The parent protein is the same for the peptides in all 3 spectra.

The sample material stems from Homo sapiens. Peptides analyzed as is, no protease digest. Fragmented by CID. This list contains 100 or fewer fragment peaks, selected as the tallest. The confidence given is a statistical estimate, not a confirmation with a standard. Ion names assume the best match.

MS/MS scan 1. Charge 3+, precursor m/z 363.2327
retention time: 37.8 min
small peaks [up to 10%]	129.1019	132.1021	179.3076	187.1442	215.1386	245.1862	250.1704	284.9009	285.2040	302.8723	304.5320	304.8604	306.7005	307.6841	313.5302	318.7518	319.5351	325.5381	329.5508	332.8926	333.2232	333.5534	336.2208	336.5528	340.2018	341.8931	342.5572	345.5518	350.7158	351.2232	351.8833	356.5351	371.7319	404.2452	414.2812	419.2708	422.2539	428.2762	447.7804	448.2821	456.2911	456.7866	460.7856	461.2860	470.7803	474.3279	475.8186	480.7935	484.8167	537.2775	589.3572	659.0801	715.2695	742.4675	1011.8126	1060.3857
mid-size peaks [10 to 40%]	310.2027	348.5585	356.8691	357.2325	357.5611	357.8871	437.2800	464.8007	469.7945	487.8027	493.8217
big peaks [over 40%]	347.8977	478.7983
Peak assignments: y1 = 132.10, a2 = 187.14, b2 = 215.14, y2 = 245.19, b4(2+) = 250.17, int(RK) = 285.20, b5(2+) = 307.68, y8(3+) = 329.55, y6-17(2+) = 350.72, precursor-18(3+) = 357.23, precursor-17(3+) = 357.56, b6(2+) = 371.73, b7(2+) = 422.25, y7-18(2+) = 428.28, y7(2+) = 437.28, b8-18(2+) = 469.79, y4 = 474.33, b8(2+) = 478.80, y8-18(2+) = 484.82, y8(2+) = 493.82, y5 = 589.36
Proposed sequence: TLRKDKTLL, confident

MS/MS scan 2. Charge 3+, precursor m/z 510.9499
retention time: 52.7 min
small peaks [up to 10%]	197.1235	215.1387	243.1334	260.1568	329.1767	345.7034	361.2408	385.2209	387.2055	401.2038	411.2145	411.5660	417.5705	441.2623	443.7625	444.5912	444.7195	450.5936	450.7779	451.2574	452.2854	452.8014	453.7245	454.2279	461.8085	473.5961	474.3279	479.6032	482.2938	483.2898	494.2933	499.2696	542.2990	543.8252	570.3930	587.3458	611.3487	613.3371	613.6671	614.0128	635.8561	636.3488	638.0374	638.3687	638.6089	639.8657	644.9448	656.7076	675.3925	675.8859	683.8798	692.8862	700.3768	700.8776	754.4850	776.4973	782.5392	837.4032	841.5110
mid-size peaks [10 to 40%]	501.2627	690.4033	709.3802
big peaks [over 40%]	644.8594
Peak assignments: a2 = 215.14, b2 = 243.13, y2 = 260.16, y8(2+) = 450.78, y9(2+) = 494.29, y10(2+) = 543.83, y11(2+) = 587.35, y12-18(2+) = 635.86, b12(2+) = 636.35, y12(2+) = 644.86, y6 = 675.39, b13-18(2+) = 683.88, b13(2+) = 692.89, y13-18(2+) = 700.38, y13-17(2+) = 700.88, y13(2+) = 709.38
Proposed sequence: LEDSVSPKKSTVLQ, confident

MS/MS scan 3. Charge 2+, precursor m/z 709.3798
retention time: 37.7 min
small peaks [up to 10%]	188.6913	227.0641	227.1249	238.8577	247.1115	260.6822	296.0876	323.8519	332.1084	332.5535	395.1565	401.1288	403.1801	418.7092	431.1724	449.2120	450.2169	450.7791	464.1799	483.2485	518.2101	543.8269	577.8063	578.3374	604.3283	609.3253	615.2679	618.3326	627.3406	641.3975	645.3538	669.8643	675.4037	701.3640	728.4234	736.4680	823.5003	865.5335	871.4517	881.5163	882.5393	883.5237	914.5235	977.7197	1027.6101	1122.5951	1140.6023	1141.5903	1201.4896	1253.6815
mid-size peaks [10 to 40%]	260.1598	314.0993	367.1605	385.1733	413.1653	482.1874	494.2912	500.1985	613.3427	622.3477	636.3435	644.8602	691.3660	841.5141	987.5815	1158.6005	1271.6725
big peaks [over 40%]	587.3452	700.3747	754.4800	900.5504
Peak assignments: b2-18 = 227.06, y2 = 260.16, b3-18 = 314.10, b3 = 332.11, a4 = 403.18, b4-18 = 413.17, b4 = 431.17, y8(2+) = 450.78, y9(2+) = 494.29, b5-18 = 500.20, b5 = 518.21, y10(2+) = 543.83, y11-18(2+) = 578.34, y11(2+) = 587.35, b6 = 615.27, b12-18(2+) = 627.34, b12(2+) = 636.34, int(PKKSTV) = 641.40, y12(2+) = 644.86, y6 = 675.40, precursor-18(2+) = 700.37, b8 = 871.45, y8-18 = 882.54, y8-17 = 883.52, y8 = 900.55, y9 = 987.58, b11 = 1158.60, b12-18 = 1253.68, b12 = 1271.67
Proposed sequence: EDSVSPKKSTVLQ, confident

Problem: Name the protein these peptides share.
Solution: Talin-1 (TLN1, Q9Y490).